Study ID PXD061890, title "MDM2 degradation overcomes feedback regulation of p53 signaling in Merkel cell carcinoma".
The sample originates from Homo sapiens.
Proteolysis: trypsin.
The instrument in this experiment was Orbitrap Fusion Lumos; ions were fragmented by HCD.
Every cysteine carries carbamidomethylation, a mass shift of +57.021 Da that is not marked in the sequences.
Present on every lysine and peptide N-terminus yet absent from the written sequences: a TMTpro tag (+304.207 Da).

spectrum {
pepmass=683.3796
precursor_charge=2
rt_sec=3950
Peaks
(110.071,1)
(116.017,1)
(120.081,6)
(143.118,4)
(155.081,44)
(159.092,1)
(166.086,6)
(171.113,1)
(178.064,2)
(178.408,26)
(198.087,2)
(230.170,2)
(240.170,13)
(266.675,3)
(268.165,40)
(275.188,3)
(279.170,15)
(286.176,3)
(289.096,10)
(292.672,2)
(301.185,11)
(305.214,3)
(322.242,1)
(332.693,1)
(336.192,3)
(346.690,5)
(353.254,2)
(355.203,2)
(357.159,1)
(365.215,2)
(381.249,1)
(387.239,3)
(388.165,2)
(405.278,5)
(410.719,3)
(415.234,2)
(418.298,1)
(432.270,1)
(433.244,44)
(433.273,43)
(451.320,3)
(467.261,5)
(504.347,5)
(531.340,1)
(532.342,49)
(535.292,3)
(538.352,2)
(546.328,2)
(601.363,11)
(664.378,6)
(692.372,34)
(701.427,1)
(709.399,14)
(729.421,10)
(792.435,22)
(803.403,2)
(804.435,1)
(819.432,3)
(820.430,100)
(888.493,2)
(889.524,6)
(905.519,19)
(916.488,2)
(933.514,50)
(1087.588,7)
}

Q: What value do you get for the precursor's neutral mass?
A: The m/z less the proton mass (1.00728), all multiplied by 2, is 1364.745 Da.

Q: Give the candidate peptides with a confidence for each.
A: QVCQLPGLF (prob. 0.99)

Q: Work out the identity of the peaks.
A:
m/z 120.081: immonium F
m/z 143.118: internal GL-28
m/z 155.081: internal PG
m/z 166.086: y1
m/z 171.113: internal GL
m/z 268.165: internal LPG
m/z 279.170: y2
m/z 289.096: internal CQ
m/z 305.214: cleaved tag
m/z 336.192: y3
m/z 381.249: internal LPGL
m/z 388.165: internal VCQ
m/z 405.278: a1
m/z 415.234: y4-18
m/z 433.244: y4
m/z 433.273: b1
m/z 504.347: a2
m/z 532.342: b2
m/z 546.328: y5
m/z 664.378: a3
m/z 692.372: b3
m/z 792.435: a4
m/z 803.403: b4-17
m/z 820.430: b4
m/z 905.519: a5
m/z 916.488: b5-17
m/z 933.514: b5
m/z 1087.588: b7

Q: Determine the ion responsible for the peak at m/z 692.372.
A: m/z 692.372 is due to b3, that is, the first 3 residues (QVC), charge 1+.